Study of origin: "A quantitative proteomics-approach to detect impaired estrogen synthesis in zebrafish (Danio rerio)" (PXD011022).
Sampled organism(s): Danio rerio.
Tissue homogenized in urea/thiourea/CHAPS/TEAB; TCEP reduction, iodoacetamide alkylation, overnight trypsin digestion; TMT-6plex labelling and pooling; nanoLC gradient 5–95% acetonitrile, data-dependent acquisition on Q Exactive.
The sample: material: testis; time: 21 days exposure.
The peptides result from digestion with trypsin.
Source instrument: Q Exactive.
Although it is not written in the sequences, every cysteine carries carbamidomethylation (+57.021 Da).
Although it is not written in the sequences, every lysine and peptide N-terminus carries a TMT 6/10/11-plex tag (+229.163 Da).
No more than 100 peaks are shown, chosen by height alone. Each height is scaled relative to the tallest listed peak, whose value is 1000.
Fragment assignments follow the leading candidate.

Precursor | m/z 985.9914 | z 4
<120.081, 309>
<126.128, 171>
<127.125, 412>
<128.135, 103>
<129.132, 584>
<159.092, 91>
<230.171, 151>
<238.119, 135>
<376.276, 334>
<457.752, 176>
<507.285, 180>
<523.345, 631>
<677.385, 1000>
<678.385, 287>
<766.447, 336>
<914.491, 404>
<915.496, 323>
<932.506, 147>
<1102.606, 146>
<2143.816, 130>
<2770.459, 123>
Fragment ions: immonium F (120.081), reporter ion (126.128), reporter ion (127.125), reporter ion (128.135), reporter ion (129.132), immonium W (159.092), whole tag (230.171), y1 (376.276), y2 (523.345), b4 (677.385), b4 iso1 (678.385), y4 (766.447), b7-18 (914.491), b7-18 iso1 (915.496), b7 (932.506), b9 (1102.606)
What it could be:
1. IGYNPASVAFVPISGWHGDNMLEASSNMGWFK	0.60
Observed mass: 3939.936 Da